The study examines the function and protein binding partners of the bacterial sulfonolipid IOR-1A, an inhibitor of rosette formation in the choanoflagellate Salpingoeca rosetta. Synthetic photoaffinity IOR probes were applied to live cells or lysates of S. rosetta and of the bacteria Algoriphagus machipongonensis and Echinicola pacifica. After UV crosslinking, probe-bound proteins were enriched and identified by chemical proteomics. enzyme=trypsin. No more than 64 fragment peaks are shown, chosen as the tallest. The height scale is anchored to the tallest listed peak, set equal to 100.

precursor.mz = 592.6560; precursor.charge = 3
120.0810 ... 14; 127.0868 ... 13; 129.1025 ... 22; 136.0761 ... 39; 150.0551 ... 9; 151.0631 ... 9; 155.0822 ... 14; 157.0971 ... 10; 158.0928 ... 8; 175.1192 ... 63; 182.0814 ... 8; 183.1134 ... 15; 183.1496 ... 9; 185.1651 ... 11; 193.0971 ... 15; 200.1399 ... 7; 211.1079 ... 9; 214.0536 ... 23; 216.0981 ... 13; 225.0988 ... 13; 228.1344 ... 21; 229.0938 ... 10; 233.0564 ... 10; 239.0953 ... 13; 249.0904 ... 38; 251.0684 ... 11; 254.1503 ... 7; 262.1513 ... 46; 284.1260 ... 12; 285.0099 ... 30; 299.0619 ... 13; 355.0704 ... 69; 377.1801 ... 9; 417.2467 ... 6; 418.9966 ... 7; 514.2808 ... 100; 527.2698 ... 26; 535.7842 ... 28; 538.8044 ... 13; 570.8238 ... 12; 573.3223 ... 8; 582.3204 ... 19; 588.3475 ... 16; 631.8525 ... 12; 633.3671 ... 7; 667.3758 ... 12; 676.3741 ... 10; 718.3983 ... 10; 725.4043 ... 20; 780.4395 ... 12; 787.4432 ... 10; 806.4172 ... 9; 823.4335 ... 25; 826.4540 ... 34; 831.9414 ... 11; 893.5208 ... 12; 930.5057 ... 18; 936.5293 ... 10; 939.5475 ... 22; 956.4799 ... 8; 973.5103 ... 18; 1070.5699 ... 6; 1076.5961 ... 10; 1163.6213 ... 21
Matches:
* INNTAVSHLTHSNVIR | 99%
Formula: C75H126N26O24
Bonds covered: 11 of 15
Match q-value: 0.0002
Source protein: PDZ domain-containing protein (PTSG_01624, F2TYH2)
Location: 304-319
Species: Salpingoeca rosetta
Precursor neutral mass: 1774.946 Da
Ion assignments: 175.1192 -> y1; 588.3475 -> y5; 725.4043 -> y6; 826.4540 -> y7; 939.5475 -> y8; 1076.5961 -> y9; 538.8044 -> y9(2+); 1163.6213 -> y10; 582.3204 -> y10(2+); 631.8525 -> y11(2+); 667.3758 -> y12(2+); 831.9414 -> y15(2+); 228.1344 -> b2; 158.0928 -> y1-NH3; 573.3223 -> y10-H2O(2+); 823.4335 -> y15-NH3(2+); 211.1079 -> b2-NH3; 200.1399 -> a2